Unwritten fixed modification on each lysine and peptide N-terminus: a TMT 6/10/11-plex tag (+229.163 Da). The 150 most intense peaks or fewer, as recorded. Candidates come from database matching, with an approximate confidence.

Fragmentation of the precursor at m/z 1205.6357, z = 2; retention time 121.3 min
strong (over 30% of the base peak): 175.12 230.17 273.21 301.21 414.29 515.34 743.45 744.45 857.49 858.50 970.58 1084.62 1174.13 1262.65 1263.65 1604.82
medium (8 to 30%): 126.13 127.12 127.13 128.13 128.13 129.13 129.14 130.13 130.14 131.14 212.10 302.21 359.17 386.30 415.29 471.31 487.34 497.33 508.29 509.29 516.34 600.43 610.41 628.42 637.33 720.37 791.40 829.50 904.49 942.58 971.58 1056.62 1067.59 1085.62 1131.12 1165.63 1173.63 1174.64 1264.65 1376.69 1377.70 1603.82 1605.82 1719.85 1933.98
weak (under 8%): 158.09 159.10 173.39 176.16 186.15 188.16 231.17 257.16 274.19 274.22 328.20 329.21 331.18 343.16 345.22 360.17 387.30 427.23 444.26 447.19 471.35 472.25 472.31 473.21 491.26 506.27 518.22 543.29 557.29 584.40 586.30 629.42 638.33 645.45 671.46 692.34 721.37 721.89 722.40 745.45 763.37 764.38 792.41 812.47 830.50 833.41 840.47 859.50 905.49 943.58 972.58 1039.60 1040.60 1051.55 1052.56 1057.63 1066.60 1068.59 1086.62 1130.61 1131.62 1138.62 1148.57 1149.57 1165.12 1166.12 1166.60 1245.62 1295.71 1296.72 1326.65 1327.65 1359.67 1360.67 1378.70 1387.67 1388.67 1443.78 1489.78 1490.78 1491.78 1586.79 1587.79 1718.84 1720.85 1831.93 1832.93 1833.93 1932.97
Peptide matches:
1) ALTLDNINPNFIAM[+15.9949]EYAVR (99%)
Molecular formula: C105[13C]4H173N26[15N]O32S
Bond coverage: 14 of 18
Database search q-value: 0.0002
Protein match: alanine transaminase (Alat, Q9VYD9)
Species: Drosophila melanogaster
Assignments:
tag reporter	126.13
tag reporter	127.12
tag reporter	127.13
tag reporter	128.13
tag reporter	128.13
tag reporter	129.13
tag reporter	129.14
tag reporter	130.13
tag reporter	130.14
tag reporter	131.14
y1-NH3+	158.09
y1+	175.12
internal NP	212.10
whole tag	230.17
whole tag isotope	231.17
y2-NH3+	257.16
a1+	273.21
y2+	274.19
a1+ isotope	274.22
b1+	301.21
b1+ isotope	302.21
y3-NH3+	328.20
internal LDN	343.16
y3+	345.22
internal PNF	359.17
internal PNF isotope	360.17
a2+	386.30
a2+ isotope	387.30
b2+	414.29
b2+ isotope	415.29
internal PNFI	472.25
internal NPNF	473.21
a3+	487.34
y4-NH3+	491.26
b3-H2O+	497.33
y4+	508.29
y4+ isotope	509.29
b3+	515.34
b3+ isotope	516.34
internal PNFIA	543.29
a4+	600.43
b4-H2O+	610.41
b4+	628.42
b4+ isotope	629.42
y5+	637.33
y5+ isotope	638.33
y6-CH4SO+	720.37
y6-CH4SO+ isotope	721.37
b5+	743.45
b5+ isotope	744.45
b5+ 2nd isotope	745.45
y7-CH4SO+	791.40
y7-CH4SO+ isotope	792.41
a6+	829.50
a6+ isotope	830.50
b6-NH3+	840.47
b6+	857.49
b6+ isotope	858.50
b6+ 2nd isotope	859.50
y8-CH4SO+	904.49
y8-CH4SO+ isotope	905.49
a7+	942.58
a7+ isotope	943.58
b7+	970.58
b7+ isotope	971.58
b7+ 2nd isotope	972.58
y9-CH4SO+	1051.55
y9-CH4SO+ isotope	1052.56
a8+	1056.62
a8+ isotope	1057.63
b8-H2O+	1066.60
b8-NH3+	1067.59
b8-NH3+ isotope	1068.59
b8+	1084.62
b8+ isotope	1085.62
b8+ 2nd isotope	1086.62
precursor-CH4SO++	1173.63
y11-CH4SO+	1262.65
y11-CH4SO+ isotope	1263.65
y11-CH4SO+ 2nd isotope	1264.65
b10+	1295.71
b10+ isotope	1296.72
y11+	1326.65
y11+ isotope	1327.65
y12-CH4SO+	1376.69
y12-CH4SO+ isotope	1377.70
y12-CH4SO+ 2nd isotope	1378.70
y13-CH4SO+	1489.78
y13-CH4SO+ isotope	1490.78
y13-CH4SO+ 2nd isotope	1491.78
y14-CH4SO+	1603.82
y14-CH4SO+ isotope	1604.82
y14-CH4SO+ 2nd isotope	1605.82
y15-CH4SO+	1718.84
y15-CH4SO+ isotope	1719.85
y15-CH4SO+ 2nd isotope	1720.85
y16-CH4SO+	1831.93
y16-CH4SO+ isotope	1832.93
y16-CH4SO+ 2nd isotope	1833.93
y17-CH4SO+	1932.97
y17-CH4SO+ isotope	1933.98

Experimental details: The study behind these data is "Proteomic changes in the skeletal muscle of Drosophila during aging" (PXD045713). Taxonomy: Drosophila melanogaster. Conditions of this sample: run type: fraction series; strain: w1118; material: thorax (skeletal muscle), male; mixed conditions: age 1 week and 8 weeks; fraction: 1. Proteolysis was carried out with trypsin. The spectra come from Orbitrap Fusion, and fragmentation was by HCD.